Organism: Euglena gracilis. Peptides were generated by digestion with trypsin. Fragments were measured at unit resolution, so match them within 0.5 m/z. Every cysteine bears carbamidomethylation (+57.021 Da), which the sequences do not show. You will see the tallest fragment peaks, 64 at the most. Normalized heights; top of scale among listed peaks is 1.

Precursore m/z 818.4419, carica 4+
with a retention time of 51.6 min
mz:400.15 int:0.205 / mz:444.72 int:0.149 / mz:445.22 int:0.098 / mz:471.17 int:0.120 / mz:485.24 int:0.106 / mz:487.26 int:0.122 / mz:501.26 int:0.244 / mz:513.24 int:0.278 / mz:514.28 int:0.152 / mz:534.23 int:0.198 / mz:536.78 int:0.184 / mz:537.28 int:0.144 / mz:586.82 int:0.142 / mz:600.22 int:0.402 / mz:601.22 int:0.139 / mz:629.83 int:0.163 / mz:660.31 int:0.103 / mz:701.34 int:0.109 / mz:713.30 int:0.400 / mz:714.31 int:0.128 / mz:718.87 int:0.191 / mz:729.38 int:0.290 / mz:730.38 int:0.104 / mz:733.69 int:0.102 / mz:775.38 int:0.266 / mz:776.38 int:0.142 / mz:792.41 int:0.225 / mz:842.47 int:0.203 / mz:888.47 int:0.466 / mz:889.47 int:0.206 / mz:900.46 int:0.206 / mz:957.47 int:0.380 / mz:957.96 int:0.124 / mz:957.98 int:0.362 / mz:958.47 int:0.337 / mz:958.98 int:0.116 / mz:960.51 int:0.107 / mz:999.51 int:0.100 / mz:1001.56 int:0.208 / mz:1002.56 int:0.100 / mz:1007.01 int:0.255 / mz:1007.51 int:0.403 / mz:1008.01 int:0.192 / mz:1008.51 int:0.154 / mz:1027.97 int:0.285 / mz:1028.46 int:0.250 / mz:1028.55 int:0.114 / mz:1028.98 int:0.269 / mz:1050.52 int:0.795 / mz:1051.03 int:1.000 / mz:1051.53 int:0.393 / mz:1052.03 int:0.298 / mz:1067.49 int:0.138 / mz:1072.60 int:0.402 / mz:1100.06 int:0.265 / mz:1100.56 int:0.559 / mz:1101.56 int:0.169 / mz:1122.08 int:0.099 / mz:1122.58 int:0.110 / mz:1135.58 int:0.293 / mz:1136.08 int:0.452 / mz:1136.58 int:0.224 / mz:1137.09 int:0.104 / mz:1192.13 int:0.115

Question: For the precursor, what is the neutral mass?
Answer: The neutral mass is 3269.738 Da, from (m/z − 1.00728) × 4.

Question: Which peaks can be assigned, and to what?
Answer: 514.28 is y4; 729.38 is y6 +NT; 842.47 is y7 +I; 1028.46 is y8 +W; 792.41 is y13++; 900.46 is y15++ +SQ; 957.47 is y16++ +D; 1007.51 is y17++ +V; 1051.03 is y18++ +S; 1100.56 is y19++ +V; 1136.08 is y20++ +A; 1192.13 is y21++ +L; 775.38 is b7; 888.47 is b8 +L; 444.72 is b8++; 1001.56 is b9 +L; 1072.60 is b10 +A; 536.78 is b10++; 629.83 is b12++ +VS; 1122.58 is b21++; 501.26 is b4-NH3 or b9++; 730.38 is y6 13C; 776.38 is b7 13C; 889.47 is b8 13C; 1002.56 is b9 13C

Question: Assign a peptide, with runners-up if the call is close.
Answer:
#1 FKEIGAELLAVSVDSQFSHLAWINTPRNK [0.99]

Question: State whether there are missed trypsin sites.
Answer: The count is 2, after K2 and R27.